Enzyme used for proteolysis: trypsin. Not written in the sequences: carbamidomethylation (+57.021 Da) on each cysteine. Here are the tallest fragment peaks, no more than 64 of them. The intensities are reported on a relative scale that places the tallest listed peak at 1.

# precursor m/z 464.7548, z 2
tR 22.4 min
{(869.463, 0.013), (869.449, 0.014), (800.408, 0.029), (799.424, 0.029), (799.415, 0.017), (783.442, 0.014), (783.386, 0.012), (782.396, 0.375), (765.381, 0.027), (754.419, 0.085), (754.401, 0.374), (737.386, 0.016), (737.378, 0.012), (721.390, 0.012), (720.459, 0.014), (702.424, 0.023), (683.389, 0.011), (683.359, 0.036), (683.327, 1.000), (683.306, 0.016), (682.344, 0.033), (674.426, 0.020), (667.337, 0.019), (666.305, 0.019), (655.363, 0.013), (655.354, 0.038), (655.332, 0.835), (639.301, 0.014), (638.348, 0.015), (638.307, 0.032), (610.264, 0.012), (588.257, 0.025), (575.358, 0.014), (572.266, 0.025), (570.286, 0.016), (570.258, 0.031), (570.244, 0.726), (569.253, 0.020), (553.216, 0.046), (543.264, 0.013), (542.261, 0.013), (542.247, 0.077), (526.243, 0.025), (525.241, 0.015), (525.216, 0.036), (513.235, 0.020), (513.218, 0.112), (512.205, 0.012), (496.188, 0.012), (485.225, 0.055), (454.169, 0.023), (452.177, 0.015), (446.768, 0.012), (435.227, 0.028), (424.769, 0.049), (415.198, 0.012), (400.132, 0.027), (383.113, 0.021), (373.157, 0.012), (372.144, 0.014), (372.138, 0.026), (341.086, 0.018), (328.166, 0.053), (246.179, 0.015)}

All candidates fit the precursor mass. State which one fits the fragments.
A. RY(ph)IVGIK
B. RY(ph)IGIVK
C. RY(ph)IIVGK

B. Matched b and y ions by option: 3 for A, 6 for B and 3 for C.

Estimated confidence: strong
Ions assigned: 683.327 b5 | 655.332 a5 | 570.244 b4 | 782.396 b6 | 754.401 a6 | 513.218 b3 | 542.247 a4 | 485.225 a3 | 553.216 b4-NH3 | 765.381 b6-NH3 | 400.132 b2 | 383.113 b2-NH3 | 666.305 b5-NH3 | 246.179 y2 | 372.144 a2 | 496.188 b3-NH3